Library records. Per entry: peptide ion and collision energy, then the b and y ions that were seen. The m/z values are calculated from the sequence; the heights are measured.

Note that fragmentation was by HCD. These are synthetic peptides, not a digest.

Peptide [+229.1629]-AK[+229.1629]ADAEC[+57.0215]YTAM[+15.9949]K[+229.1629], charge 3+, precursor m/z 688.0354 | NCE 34
262.159  20 y2^2+
297.678  20 y3^2+
301.207  40 b1
329.736  30 b2^2+
365.255  30 b3^2+
376.276  190 y1
422.768  1000 b4^2+
458.287  90 b5^2+
522.808  310 b6^2+
523.311  340 y2
594.348  110 y3
602.823  420 b7^2+
684.355  210 b8^2+
695.396  90 y4
734.879  180 b9^2+
770.398  80 b10^2+
858.459  40 y5
1018.490  20 y6
1044.609  50 b6
1218.570  50 y8

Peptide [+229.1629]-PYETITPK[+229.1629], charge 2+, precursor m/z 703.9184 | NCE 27
376.276  190 y1
473.328  1000 y2
490.286  190 b2
574.376  480 y3
619.329  450 b3
687.460  210 y4
720.377  230 b4
788.508  320 y5
833.461  330 b5
917.551  120 y6
934.508  400 b6
1080.614  80 y7

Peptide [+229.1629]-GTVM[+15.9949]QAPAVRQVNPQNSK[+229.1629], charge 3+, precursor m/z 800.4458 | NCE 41
287.192  333 b1
376.276  422 y1
388.239  822 b2
401.735  133 y5^2+
463.308  489 y2
487.308  578 b3
577.351  467 y3
628.853  44 b10^2+
634.343  133 b4
650.370  67 y9^2+
705.409  156 y4
735.423  67 y11^2+
783.949  467 y12^2+
802.462  1000 y5
819.468  222 y13^2+
833.439  178 b6
883.497  178 y14^2+
911.993  44 b15^2+
916.505  333 y6
1015.573  133 y7
1143.632  67 y8

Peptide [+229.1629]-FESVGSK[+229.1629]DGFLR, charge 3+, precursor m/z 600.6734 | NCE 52
175.119  1000 y1
288.203  90 y2
377.239  320 b1
435.271  30 y3
492.293  840 y4
506.281  410 b2
593.313  330 b3
597.350  10 b7^2+
607.320  50 y5
654.864  60 b8^2+
683.374  20 b9^2+
692.382  60 b4
749.403  80 b5
836.435  40 b6
1108.631  20 y8

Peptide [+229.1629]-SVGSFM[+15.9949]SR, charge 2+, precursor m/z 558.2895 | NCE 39
175.119  1000 y1
262.151  340 y2
317.202  610 b1
416.271  290 b2
473.292  250 b3
556.255  20 y4
560.324  930 b4
700.308  90 y6
707.393  820 b5
799.377  60 y7
854.428  120 b6
941.460  40 b7

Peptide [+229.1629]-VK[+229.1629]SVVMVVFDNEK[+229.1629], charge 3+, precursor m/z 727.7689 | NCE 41
329.239  80 b1
343.752  40 b2^2+
376.276  450 y1
387.268  260 b3^2+
436.802  660 b4^2+
486.336  970 b5^2+
505.318  130 y2
551.857  1000 b6^2+
601.391  380 b7^2+
619.361  370 y3
650.925  60 b8^2+
686.497  50 b2
734.388  250 y4
773.529  80 b3
781.973  30 b10^2+
872.597  120 b4
881.457  330 y5
927.034  20 y12^2+
971.665  190 b5
980.525  190 y6
1079.593  70 y7
1102.706  200 b6
1201.774  80 b7
1210.634  50 y8
1309.702  20 y9

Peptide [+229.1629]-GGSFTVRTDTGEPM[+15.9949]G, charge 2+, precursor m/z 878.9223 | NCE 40
223.075  200 y2
287.192  160 b1
320.127  420 y3
344.213  100 b2
431.245  220 b3
467.769  220 b7^2+
518.293  60 b8^2+
575.806  1000 b9^2+
578.314  350 b4
626.330  90 b10^2+
654.841  290 b11^2+
679.361  660 b5
719.362  440 b12^2+
767.889  180 b13^2+
778.430  480 b6
1150.605  60 b9
1437.717  60 b12

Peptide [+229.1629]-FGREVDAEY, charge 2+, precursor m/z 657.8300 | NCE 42
182.081  338 y1
360.206  260 b4^2+
377.239  234 b1
409.740  65 b5^2+
434.260  247 b2
467.253  1000 b6^2+
502.772  65 b7^2+
567.293  52 b8^2+
590.361  52 b3
719.404  52 b4
818.472  65 b5
933.499  221 b6
938.421  65 y8
1004.536  26 b7